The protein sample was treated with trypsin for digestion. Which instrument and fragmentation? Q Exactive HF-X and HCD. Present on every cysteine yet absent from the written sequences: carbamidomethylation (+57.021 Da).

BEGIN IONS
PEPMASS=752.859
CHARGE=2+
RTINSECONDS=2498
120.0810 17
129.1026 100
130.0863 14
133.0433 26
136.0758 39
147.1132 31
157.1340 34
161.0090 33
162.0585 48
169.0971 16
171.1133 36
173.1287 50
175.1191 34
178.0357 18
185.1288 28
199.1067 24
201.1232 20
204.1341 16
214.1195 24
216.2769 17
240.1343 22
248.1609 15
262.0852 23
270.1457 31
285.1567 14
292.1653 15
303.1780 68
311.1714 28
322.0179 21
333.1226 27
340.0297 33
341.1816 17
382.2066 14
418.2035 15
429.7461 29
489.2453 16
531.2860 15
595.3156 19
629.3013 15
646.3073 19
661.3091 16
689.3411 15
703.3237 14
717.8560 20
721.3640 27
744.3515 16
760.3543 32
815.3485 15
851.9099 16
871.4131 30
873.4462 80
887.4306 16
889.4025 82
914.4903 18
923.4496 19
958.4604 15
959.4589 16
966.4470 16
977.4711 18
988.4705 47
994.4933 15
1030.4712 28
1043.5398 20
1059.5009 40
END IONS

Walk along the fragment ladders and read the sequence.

For the precursor at m/z 752.859 in charge state 2+, the neutral mass is 1503.703 Da.

Series: y; read from: C-terminus; start: water plus a proton (19.018):
y1 175.1191: +156.1013 = R
y2 303.1780: +128.0589 = Q
y3 418.2035: +115.0255 = D
y4 531.2860: +113.0825 = L/I
y5 646.3073: +115.0213 = D
y6 760.3543: +114.0470 = N
y7 889.4025: +129.0482 = E
y8 988.4705: +99.0680 = V
y9 1059.5009: +71.0304 = A
MH+ exceeds the last y ion by 445.21, corresponding to a gap, not read here

Sequence with mass gaps: (445.21 Da)AVENDLDQR. I and L are not distinguished.

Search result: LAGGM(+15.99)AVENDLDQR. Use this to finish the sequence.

445.21: LAGGM(+15.99), 445.200 by calculation
The whole peptide comes to 1503.699 Da, against 1503.703 measured.

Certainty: secure, 99%
Peak labels: 175.1191 y1; 303.1780 y2; 418.2035 y3; 531.2860 y4; 646.3073 y5; 760.3543 y6; 889.4025 y7; 988.4705 y8; 1059.5009 y9; 185.1288 b2; 382.2066 b5-CH4SO; 157.1340 a2; 744.3515 prec-NH3^2; 262.0852 internal GGM(+15.99); 333.1226 internal AGGM(+15.99)